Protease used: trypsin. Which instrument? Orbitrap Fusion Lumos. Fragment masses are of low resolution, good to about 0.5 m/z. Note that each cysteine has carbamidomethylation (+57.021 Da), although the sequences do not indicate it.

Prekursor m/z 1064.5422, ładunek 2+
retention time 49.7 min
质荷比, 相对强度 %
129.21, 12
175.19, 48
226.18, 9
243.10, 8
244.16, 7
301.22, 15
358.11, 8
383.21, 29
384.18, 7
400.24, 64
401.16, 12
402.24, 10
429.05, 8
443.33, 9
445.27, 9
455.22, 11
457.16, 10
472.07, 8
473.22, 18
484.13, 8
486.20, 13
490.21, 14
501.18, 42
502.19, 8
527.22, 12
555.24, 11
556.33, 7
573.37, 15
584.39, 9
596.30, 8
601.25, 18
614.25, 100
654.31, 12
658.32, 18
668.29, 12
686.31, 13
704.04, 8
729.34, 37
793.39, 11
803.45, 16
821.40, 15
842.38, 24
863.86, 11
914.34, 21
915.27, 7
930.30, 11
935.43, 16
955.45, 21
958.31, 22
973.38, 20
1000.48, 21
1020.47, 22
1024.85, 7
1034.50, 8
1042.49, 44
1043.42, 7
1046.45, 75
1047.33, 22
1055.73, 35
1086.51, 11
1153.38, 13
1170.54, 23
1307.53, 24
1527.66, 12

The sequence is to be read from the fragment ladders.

The precursor at m/z 1064.5422, charge 2+, has a neutral mass of 2127.070 Da.

y ions in order from the C-terminus, measured from water plus a proton (19.018):
y1 175.19: +156.17 = R
y3 400.24: +225.05 = a gap that fits K/Q + P (order open)
y4 501.18: +100.94 = T
y5 614.25: +113.07 = L/I
y6 729.34: +115.09 = D
y7 842.38: +113.04 = L/I
y8 955.45: +113.07 = L/I
y9 1042.49: +87.04 = S
y10 1170.54: +128.05 = K/Q
y11 1307.53: +136.99 = H
y13 1527.66: +220.13 = a gap that fits G + Y (order open)
Last y ion to MH+: 600.42 = an open gap

With a proton (1.007) as the starting point, the b ladder from the N-terminus reads:
b? 473.22: +472.21 = an open gap
b? 601.25: +128.03 = K/Q
b? 658.32: +57.07 = G
b? 821.40: +163.08 = Y
b? 958.31: +136.91 = H
b? 1086.51: +128.20 = K/Q

That gives [gap 472.21](K/Q)GYH(K/Q)SLLDLT[gap 225.05]R; these steps do not settle the rest. Each L may be isoleucine.

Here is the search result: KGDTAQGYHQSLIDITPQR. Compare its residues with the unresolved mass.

472.21: KGDTA, 472.228 by calculation
225.05: PQ, 225.111 by calculation
The whole peptide comes to 2127.071 Da, against 2127.070 measured.

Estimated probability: 0.99
Annotation: 175.19 = y1 | 383.21 = y3-NH3 | 400.24 = y3 | 401.16 = y3 isotope | 455.22 = b5-H2O | 473.22 = b5 | 484.13 = y4-NH3 | 501.18 = y4 | 502.19 = y4 isotope | 596.30 = y5-H2O | 601.25 = b6 | 614.25 = y5 | 654.31 = y11++ | 658.32 = b7 | 729.34 = y6 | 793.39 = a8 | 821.40 = b8 | 842.38 = y7 | 863.86 = y15++ | 914.34 = y16++ | 955.45 = y8 | 958.31 = b9 | 1000.48 = y18++ | 1042.49 = y9 | 1043.42 = y9 isotope | 1055.73 = precursor-H2O++ | 1086.51 = b10 | 1170.54 = y10 | 1307.53 = y11 | 1527.66 = y13